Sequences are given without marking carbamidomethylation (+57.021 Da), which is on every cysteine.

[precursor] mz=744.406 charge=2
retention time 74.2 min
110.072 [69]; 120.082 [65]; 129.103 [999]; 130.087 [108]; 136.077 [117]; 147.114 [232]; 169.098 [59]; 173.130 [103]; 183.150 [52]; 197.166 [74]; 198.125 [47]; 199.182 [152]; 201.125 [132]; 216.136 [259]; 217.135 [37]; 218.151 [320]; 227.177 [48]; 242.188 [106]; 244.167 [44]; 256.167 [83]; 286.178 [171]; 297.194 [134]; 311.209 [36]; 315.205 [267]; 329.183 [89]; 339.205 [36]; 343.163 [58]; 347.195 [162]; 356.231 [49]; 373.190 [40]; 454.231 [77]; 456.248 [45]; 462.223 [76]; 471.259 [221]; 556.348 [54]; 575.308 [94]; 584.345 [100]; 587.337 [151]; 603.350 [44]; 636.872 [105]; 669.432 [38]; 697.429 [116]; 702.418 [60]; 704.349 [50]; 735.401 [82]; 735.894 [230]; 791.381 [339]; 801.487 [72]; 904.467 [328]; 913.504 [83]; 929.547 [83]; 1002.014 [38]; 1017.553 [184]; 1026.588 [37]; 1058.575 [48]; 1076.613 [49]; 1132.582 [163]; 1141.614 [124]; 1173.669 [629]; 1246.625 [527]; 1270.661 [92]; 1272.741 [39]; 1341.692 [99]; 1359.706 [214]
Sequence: KINDLLSELDAEK
Estimated probability: 0.50
Runners-up: KINDLLSELDEAK 0.45
The peaks leave doubt about the order of one residue pair.
Precursor neutral mass: 1486.797 Da
Matched peaks (top candidate):
110.072 [69] (unknown); 120.082 [65] (unknown); 129.103 [999] (y1-H2O); 130.087 [108] (y1-NH3); 136.077 [117] (unknown); 147.114 [232] (y1); 169.098 [59] (unknown); 173.130 [103] (internal LS-CO); 183.150 [52] (unknown); 197.166 [74] (unknown); 198.125 [47] (unknown); 199.182 [152] (internal LL-CO); 201.125 [132] (internal LS); 216.136 [259] (unknown); 217.135 [37] (unknown); 218.151 [320] (unknown); 227.177 [48] (internal LL); 242.188 [106] (b2); 244.167 [44] (unknown); 256.167 [83] (unknown); 286.178 [171] (unknown); 297.194 [134] (unknown); 311.209 [36] (unknown); 315.205 [267] (unknown); 329.183 [89] (y3-H2O); 339.205 [36] (b3-NH3); 343.163 [58] (internal IND); 347.195 [162] (y3); 356.231 [49] (b3); 373.190 [40] (unknown); 454.231 [77] (b4-NH3); 456.248 [45] (internal INDL); 462.223 [76] (y4); 471.259 [221] (b4); 556.348 [54] (a5); 575.308 [94] (y5); 584.345 [100] (b5); 587.337 [151] (unknown); 603.350 [44] (unknown); 636.872 [105] (unknown); 669.432 [38] (a6); 697.429 [116] (b6); 702.418 [60] (unknown); 704.349 [50] (y6); 735.401 [82] (parent-H2O^2+); 735.894 [230] (parent-NH3^2+); 791.381 [339] (y7); 801.487 [72] (unknown); 904.467 [328] (y8); 913.504 [83] (b8); 929.547 [83] (unknown); 1002.014 [38] (unknown); 1017.553 [184] (y9); 1026.588 [37] (b9); 1058.575 [48] (unknown); 1076.613 [49] (unknown); 1132.582 [163] (y10); 1141.614 [124] (b10); 1173.669 [629] (unknown); 1246.625 [527] (y11); 1270.661 [92] (unknown); 1272.741 [39] (unknown); 1341.692 [99] (b12); 1359.706 [214] (y12)

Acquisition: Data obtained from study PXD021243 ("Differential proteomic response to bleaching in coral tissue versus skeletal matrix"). Sample details: organism: Montipora capitata; material: skeletal matrix; treatment: non-bleached. The protease here was trypsin. Mass spectrometer: Q Exactive. Fragmentation method: HCD.